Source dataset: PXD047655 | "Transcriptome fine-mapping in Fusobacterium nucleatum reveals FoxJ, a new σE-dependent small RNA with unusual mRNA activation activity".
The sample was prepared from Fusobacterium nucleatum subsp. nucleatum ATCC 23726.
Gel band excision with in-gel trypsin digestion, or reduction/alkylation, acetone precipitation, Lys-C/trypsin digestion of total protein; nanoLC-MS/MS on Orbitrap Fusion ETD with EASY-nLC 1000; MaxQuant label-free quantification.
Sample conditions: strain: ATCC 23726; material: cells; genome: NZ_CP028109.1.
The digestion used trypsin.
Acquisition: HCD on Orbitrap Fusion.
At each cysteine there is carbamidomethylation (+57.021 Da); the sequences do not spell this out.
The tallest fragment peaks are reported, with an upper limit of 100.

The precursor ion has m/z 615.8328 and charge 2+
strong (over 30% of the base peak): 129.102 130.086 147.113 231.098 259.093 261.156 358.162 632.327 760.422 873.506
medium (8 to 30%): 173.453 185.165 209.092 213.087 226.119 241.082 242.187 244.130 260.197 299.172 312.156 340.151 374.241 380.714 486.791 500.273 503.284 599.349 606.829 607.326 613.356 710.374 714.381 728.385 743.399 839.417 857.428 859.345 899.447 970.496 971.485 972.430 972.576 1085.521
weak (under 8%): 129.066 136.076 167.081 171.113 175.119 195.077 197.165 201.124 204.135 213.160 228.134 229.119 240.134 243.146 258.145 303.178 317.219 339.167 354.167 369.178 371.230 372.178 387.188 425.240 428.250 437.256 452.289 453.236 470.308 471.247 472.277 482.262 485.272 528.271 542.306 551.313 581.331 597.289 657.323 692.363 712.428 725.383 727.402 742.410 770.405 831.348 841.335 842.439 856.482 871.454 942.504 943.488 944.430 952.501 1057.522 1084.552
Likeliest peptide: EEVLKEEINK
Certainty: 0.99
Modifications: none
Formula: C53H91N13O20
Explained intensity: 70%
Bond coverage: 9 of 9
From protein: Protein GrpE (grpE, Q8RH07)
Position in protein: 8-17
Precursor neutral mass: 1229.651 Da
Residues whose order the peaks leave open: none
Fragment assignments:
147.113,y1
261.156,y2
374.241,y3
503.284,y4
632.327,y5
760.422,y6
380.714,y6^2
873.506,y7
437.256,y7^2
972.576,y8
486.791,y8^2
551.313,y9^2
259.093,b2
358.162,b3
471.247,b4
728.385,b6
857.428,b7
1084.552,b9
129.102,y1-H2O
130.086,y1-NH3
243.146,y2-H2O
244.130,y2-NH3
485.272,y4-H2O
742.410,y6-H2O
743.399,y6-NH3
856.482,y7-NH3
428.250,y7-H2O^2
542.306,y9-H2O^2
241.082,b2-H2O
340.151,b3-H2O
453.236,b4-H2O
581.331,b5-H2O
710.374,b6-H2O
839.417,b7-H2O
952.501,b8-H2O
231.098,a2
606.829,precursor-H2O^2
607.326,precursor-NH3^2
185.165,int(VL-CO)
201.124,int(EV-CO)
213.160,int(VL)
228.134,int(IN)
229.119,int(EV)
240.134,int(KE-H2O)
242.187,int(LK)
258.145,int(KE)
354.167,int(EEI-H2O)
369.178,int(KEE-H2O)
371.230,int(LKE)
372.178,int(EEI)
387.188,int(KEE)
500.273,int(LKEE)